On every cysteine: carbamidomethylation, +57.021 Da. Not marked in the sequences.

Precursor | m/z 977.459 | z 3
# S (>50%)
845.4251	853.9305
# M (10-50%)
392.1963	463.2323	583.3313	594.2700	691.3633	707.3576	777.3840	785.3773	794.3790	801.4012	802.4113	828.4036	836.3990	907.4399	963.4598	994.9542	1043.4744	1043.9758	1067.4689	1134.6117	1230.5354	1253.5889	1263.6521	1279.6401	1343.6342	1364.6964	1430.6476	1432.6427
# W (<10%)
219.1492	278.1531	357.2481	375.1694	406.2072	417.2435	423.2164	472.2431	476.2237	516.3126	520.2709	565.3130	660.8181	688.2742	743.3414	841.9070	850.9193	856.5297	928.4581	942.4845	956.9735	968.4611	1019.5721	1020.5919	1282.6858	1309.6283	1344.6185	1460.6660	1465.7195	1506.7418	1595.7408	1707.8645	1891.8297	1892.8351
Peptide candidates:
1. [+43.0058]-FDGRPTKPPPNSYSLYCAELMANMK [95%]
Modifications: carbamylation on the N-terminus
Calculated monoisotopic mass: 2929.3561 Da
Matched intensity: 54%
Source protein: Nucleolar transcription factor 1 (UBTF, P17480)
Position in protein: 293-317
Organism: Homo sapiens
Fragment annotation:
| m/z | ion |
|---|---|
| 278.15 | y2+ |
| 375.17 | y3-NH3+ |
| 392.20 | y3+ |
| 406.21 | int PPPN |
| 423.22 | b7++ |
| 463.23 | y4+ |
| 520.27 | b9++ |
| 594.27 | y5+ |
| 660.82 | b12-NH3++ |
| 707.36 | y6+ |
| 785.38 | b14-H2O++ |
| 794.38 | b14++ |
| 828.40 | b7-NH3+ |
| 836.40 | y7+ |
| 841.91 | b15-H2O++ |
| 845.43 | b7+ |
| 850.92 | b15++ |
| 907.44 | y8+ |
| 942.48 | b8+ |
| 994.95 | y17++ |
| 1043.47 | y18++ |
| 1043.98 | y18++ isotope |
| 1067.47 | y9+ |
| 1230.54 | y10+ |
| 1430.65 | y12+ |
| 1891.83 | y16+ |
| 1892.84 | y16+ isotope |

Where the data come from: The sample was obtained from Homo sapiens. Recorded for this sample: strain: LoVo. Proteins were subjected to digestion with trypsin. Dissociation method: HCD.